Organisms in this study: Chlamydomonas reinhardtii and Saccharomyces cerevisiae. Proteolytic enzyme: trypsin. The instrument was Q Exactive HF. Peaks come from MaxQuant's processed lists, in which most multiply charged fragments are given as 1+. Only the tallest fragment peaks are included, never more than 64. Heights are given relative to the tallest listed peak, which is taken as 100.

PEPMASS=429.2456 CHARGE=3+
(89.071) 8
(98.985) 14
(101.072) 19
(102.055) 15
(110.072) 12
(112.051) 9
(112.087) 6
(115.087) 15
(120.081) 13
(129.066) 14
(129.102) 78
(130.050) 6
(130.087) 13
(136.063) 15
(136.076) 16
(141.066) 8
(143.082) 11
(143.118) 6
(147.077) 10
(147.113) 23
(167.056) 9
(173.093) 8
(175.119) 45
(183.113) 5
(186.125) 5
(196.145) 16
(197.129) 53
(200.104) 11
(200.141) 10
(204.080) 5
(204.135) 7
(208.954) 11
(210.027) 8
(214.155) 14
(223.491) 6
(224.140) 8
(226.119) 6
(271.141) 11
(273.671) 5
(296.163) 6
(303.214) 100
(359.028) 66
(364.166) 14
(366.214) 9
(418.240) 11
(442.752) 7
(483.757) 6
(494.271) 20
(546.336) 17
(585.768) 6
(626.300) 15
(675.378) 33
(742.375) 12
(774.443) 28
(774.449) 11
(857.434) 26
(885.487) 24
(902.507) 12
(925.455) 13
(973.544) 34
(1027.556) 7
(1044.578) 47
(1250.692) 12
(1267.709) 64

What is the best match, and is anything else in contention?
QLAAQVEKDKR, confident

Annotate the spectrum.
* 101.072 = a1
* 102.055 = Imm-E
* 112.087 = Imm-R-NH3
* 175.119 = y1
* 214.155 = a2
* 224.140 = b2-H2O
* 271.141 = internal AAQ
* 273.671 = y4 2+
* 296.163 = b3-NH3
* 303.214 = y2
* 366.214 = b4-H2O
* 418.240 = y3
* 442.752 = y7-H2O 2+
* 494.271 = b5-H2O
* 546.336 = y4
* 675.378 = y5
* 774.449 = y6
* 885.487 = y7-NH3
* 902.507 = y7
* 973.544 = y8
* 1027.556 = y9-NH3
* 1044.578 = y9

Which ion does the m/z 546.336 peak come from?
m/z: 546.336 | Ion: y4 | Description: the last 4 residues (KDKR), charge 1+

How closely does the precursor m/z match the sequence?
Expected m/z 429.2456; deviation 0.0 ppm.

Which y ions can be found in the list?
y1, y2, y3, y4, y5, y6, y7, y8 and y9.